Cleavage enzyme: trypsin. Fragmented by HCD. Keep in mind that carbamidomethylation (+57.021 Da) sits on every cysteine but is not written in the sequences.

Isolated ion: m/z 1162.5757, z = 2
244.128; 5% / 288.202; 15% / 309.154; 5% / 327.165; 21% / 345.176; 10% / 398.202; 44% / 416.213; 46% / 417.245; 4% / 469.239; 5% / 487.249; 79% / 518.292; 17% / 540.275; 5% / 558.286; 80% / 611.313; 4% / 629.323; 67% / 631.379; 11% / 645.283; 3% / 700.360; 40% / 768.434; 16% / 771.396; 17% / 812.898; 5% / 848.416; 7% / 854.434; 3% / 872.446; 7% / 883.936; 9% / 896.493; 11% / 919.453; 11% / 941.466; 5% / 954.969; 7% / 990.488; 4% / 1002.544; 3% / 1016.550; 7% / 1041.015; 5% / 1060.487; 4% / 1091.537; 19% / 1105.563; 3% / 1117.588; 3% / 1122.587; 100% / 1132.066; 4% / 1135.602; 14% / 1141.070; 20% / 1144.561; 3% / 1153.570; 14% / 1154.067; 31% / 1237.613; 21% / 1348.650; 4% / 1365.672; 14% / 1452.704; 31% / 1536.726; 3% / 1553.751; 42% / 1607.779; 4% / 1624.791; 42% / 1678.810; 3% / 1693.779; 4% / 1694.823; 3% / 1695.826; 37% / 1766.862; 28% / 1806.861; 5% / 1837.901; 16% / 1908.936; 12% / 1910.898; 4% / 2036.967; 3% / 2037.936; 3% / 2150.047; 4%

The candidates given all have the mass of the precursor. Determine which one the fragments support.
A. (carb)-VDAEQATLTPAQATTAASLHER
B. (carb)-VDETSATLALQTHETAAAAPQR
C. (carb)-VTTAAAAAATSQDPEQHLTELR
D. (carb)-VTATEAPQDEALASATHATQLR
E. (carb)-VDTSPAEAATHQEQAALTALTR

Answer: C

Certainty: very strong
Peak assignments:
- b2, 244.13
- y2, 288.20
- b3-H2O, 327.17
- b3, 345.18
- b4-H2O, 398.20
- b4, 416.21
- y3, 417.25
- b5-H2O, 469.24
- b5, 487.25
- y4, 518.29
- b6-H2O, 540.28
- b6, 558.29
- b7-H2O, 611.31
- b7, 629.32
- y5, 631.38
- b8, 700.36
- y6, 768.43
- b9, 771.40
- y14++, 812.90
- y15++, 848.42
- b10-H2O, 854.43
- b10, 872.45
- y16++, 883.94
- y7, 896.49
- y17++, 919.45
- b11-H2O, 941.47
- y18++, 954.97
- y19++, 990.49
- y20++, 1041.02
- y21++, 1091.54
- y9-NH3, 1105.56
- y9, 1122.59
- p-H2O++, 1153.57
- p-NH3++, 1154.07
- y10, 1237.61
- y11-NH3, 1348.65
- y11, 1365.67
- y12, 1452.70
- y13-NH3, 1536.73
- y13, 1553.75
- y14, 1624.79
- y15-NH3, 1678.81
- b17, 1693.78
- y15, 1695.83
- y16, 1766.86
- b18, 1806.86
- y17, 1837.90
- y18, 1908.94
- b21, 2150.05